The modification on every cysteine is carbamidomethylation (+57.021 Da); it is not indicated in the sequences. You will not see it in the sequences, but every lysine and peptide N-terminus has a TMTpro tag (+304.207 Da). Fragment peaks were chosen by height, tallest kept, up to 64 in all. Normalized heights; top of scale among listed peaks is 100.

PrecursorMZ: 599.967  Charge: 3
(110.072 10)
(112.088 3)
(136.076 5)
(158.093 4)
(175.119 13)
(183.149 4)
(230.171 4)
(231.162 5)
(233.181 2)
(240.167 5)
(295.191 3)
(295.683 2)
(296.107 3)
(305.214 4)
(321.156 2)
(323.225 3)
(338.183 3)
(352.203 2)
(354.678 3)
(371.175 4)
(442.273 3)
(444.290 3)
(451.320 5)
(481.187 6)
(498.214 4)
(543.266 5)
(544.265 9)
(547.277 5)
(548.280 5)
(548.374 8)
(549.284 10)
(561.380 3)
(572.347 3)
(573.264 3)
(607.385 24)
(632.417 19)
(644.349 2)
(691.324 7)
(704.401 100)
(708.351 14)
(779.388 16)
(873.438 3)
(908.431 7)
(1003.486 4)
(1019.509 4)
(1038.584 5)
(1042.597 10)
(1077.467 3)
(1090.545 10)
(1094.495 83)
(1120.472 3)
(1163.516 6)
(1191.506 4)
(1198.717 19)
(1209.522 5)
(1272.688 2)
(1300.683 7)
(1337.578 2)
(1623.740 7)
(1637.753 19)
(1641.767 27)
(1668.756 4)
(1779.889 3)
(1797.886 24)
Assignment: RQN[+0.9840]GEEAPICYR, confident, 99%
Modified residues: deamidation on N3
Bonds covered: 9 of 11
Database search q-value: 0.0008
From protein: LOW QUALITY PROTEIN: lamin-A (LOC103057051, A0A9F5INU0)
Protein positions: 282-293
Measured neutral mass: 1796.879 Da
Fragment assignments: 112.088 is imm R-NH3 | 136.076 is imm Y | 158.093 is y1-NH3 | 175.119 is y1 | 231.162 is b1²⁺ | 295.191 is b2²⁺ | 305.214 is intact tag | 321.156 is y2-NH3 | 338.183 is y2 | 354.678 is y5²⁺ | 371.175 is int(PIC) | 481.187 is y3-NH3 | 498.214 is y3 | 561.380 is a2 | 572.347 is b2-NH3 | 691.324 is y5-NH3 | 704.401 is b3 | 708.351 is y5 | 779.388 is y6 | 873.438 is b5-NH3 | 908.431 is y7 | 1019.509 is b6 | 1077.467 is y9-NH3 | 1090.545 is b7 | 1094.495 is y9 | 1191.506 is y10-H2O | 1209.522 is y10 | 1272.688 is a9 | 1300.683 is b9 | 1337.578 is y11 | 1797.886 is precursor

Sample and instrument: The sample originates from Python bivittatus. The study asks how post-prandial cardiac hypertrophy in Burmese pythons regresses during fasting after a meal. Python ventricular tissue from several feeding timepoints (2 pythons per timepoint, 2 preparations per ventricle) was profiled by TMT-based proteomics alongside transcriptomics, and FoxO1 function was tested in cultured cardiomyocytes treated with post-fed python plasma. Recorded for this sample: material: heart ventricle tissue; mixed: pooled feeding timepoints (TMT multiplex). Proteolysis: trypsin. The instrument in this experiment was Q Exactive HF-X. Fragment m/z values are singly charged equivalents where a charge could be assigned, and as recorded otherwise.